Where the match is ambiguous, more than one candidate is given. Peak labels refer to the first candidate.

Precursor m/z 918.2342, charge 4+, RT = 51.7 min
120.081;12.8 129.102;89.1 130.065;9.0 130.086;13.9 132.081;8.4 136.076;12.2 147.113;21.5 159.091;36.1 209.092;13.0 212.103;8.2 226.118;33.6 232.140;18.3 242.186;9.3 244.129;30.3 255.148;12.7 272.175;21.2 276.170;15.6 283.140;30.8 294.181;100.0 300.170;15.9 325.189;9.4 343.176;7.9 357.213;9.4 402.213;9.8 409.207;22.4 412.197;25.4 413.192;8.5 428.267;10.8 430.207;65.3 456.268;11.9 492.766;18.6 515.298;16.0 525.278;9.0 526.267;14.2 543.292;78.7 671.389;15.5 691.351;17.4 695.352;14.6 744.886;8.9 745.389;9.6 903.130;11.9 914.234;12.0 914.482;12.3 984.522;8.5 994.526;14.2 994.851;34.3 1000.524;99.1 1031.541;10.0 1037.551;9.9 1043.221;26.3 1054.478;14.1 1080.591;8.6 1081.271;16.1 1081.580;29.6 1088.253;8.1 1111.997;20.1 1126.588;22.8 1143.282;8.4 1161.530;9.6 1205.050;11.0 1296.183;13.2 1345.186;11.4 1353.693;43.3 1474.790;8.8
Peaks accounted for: 147.11 (y1) | 294.18 (y2) | 409.21 (y3) | 984.52 (y7) | 492.77 (y7²⁺) | 1000.52 (y26³⁺) | 1043.22 (y27³⁺) | 244.13 (b2) | 430.21 (b3) | 543.29 (b4) | 671.39 (b5) | 129.10 (y1-H2O) | 130.09 (y1-NH3) | 276.17 (y2-H2O) | 226.12 (b2-H2O) | 412.20 (b3-H2O) | 525.28 (b4-H2O) | 526.27 (b4-NH3) | 1353.69 (b12-NH3) | 402.21 (a3) | 515.30 (a4) | 212.10 (int. PGG) | 242.19 (int. LK) | 272.18 (int. WL-CO) | 300.17 (int. WL) | 325.19 (int. PGGL) | 428.27 (int. KWL) | 120.08 (imm. F) | 136.08 (imm. Y) | 159.09 (imm. W)
What it could be:
- DKWLKPGGLMFPDRAALYVVAIEDRQYKDFK - strong
Chemical formula: C171H261N43O45S | Precursor error: -2.7 ppm | Stretches of unproven order: D1-K2, P6-D24, R25-K28

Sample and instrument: Origin (species): Homo sapiens. Digestion enzyme: trypsin. Tandem mass spectra were obtained by HCD.